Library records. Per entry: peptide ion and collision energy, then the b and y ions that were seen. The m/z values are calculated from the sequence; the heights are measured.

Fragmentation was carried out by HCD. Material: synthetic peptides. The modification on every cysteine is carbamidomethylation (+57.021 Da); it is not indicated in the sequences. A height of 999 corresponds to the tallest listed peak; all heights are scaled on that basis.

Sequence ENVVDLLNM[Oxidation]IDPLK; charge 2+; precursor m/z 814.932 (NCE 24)
244.093   679 b2 / 260.197   340 y2 / 343.161   999 b3 / 442.230   330 b4 / 557.257   190 b5 / 585.361   220 y5 /
643.855   60 y11^2 / 670.341   300 b6 / 693.389   50 y12^2 / 732.396   170 y6 / 783.425   280 b7 / 846.439   759 y7 /
897.468   50 b8 / 959.523   619 y8 / 1044.503   60 b9 / 1072.607   310 y9 / 1187.634   949 y10 / 1286.702   599 y11 /
1369.667   230 b12 / 1385.771   110 y12

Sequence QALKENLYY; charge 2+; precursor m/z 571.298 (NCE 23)
182.081   999 y1 / 200.103   135 b2 / 313.187   67 b3 / 345.145   786 y2 / 399.229   191 b7^2 / 415.208   22 y6^2 /
471.750   348 y7^2 / 480.761   517 b8^2 / 570.325   22 b5 / 684.367   56 b6 / 701.314   22 y5 / 797.452   797 b7 /
829.409   135 y6 / 942.493   292 y7 / 960.515   393 b8 / 1013.530   56 y8

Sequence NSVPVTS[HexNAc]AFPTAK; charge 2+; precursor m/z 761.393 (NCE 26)
202.082   220 b2 / 301.151   629 b3 / 416.250   110 y4 / 563.319   40 y5 / 611.322   170 y10^2 / 634.356   20 y6 /
660.856   40 y11^2 / 924.467   20 y7 / 1025.515   40 y8 / 1124.583   10 y9 / 1221.636   999 y10

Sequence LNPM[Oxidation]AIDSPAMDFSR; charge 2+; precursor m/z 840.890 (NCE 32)
175.119   120 y1 / 228.134   120 b2 / 262.151   30 y2 / 325.187   40 b3 / 409.219   240 y3 / 524.246   110 y4 /
543.260   70 b5 / 655.287   30 y5 / 656.344   70 b6 / 726.324   50 y6 / 727.326   999 y13^2 / 771.371   30 b7 /
823.377   559 y7 / 910.409   709 y8 / 1025.436   909 y9 / 1138.520   380 y10 / 1209.557   559 y11 / 1356.592   60 y12 /
1453.645   60 y13

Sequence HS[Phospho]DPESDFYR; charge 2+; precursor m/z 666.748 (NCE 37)
175.119   200 y1 / 305.065   90 b2 / 338.182   40 y2 / 420.091   80 b3 / 457.206   20 y7^2 / 485.251   360 y3 /
600.278   40 y4 / 687.310   150 y5 / 816.352   40 y6 / 848.246   20 b7 / 913.405   999 y7 / 1028.432   70 y8

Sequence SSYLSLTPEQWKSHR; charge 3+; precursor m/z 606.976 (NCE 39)
175.071   160 b2 / 175.119   709 y1 / 200.109   10 y3^2 / 312.178   140 y2 / 338.135   180 b3 / 399.210   420 y3 /
421.225   90 y6^2 / 451.219   20 b4 / 485.746   120 y7^2 / 527.305   350 y4 / 534.273   999 y8^2 / 584.797   320 y9^2 /
641.339   40 y10^2 / 684.855   100 y11^2 / 713.384   370 y5 / 741.397   30 y12^2 / 841.443   360 y6 / 970.485   220 y7 /
1067.538   909 y8 / 1168.586   120 y9 / 1368.702   40 y11

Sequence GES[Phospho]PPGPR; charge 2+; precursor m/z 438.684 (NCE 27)
175.119   30 y1 / 187.071   200 b2 / 213.627   60 y4^2 / 262.153   410 y5^2 / 272.172   50 y2 / 329.193   240 y3 /
354.070   190 b3 / 426.246   999 y4 / 523.299   769 y5 / 690.297   180 y6